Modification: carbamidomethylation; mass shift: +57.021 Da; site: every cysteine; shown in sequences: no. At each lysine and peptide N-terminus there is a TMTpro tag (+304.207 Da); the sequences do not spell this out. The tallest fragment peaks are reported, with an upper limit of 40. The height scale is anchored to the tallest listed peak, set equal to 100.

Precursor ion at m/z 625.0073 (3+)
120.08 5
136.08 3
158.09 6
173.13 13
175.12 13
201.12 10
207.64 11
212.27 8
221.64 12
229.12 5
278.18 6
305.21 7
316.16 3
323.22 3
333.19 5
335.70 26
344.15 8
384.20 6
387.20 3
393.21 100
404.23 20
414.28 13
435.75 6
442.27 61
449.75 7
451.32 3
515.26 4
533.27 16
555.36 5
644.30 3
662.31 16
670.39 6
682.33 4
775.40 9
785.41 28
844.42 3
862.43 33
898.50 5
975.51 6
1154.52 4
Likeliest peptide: HLDDLISIEEAGTR
Confidence: very strong, 99%
Other candidates: none close
Molecular formula: C74[13C]7H134N20[15N]2O28
Error: +4.7 ppm
From protein: M-phase phosphoprotein 8 (Mphosph8, G3V8T1)
Organism: Rattus norvegicus
Stretches of unproven order: G12-T13
Marked peaks: 175.12 y1 | 333.19 y3 | 404.23 y4 | 533.27 y5 | 662.31 y6 | 775.40 y7 | 862.43 y8 | 975.51 y9 | 442.27 b1 | 221.64 b1++ | 555.36 b2 | 278.18 b2++ | 670.39 b3 | 335.70 b3++ | 785.41 b4 | 393.21 b4++ | 898.50 b5 | 449.75 b5++ | 158.09 y1-NH3 | 316.16 y3-NH3 | 387.20 y4-NH3 | 515.26 y5-H2O | 644.30 y6-H2O | 844.42 y8-H2O | 384.20 b4-H2O++ | 414.28 a1 | 173.13 int. IS-CO | 201.12 int. IS | 229.12 int. LD | 344.15 int. LDD | 305.21 cleaved tag

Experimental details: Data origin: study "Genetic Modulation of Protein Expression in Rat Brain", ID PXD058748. In terms of species, the sample is from Rattus norvegicus. Sample conditions: material: whole brain. Proteins were cut into peptides with trypsin. Recorded with HCD fragmentation (instrument: Orbitrap Fusion).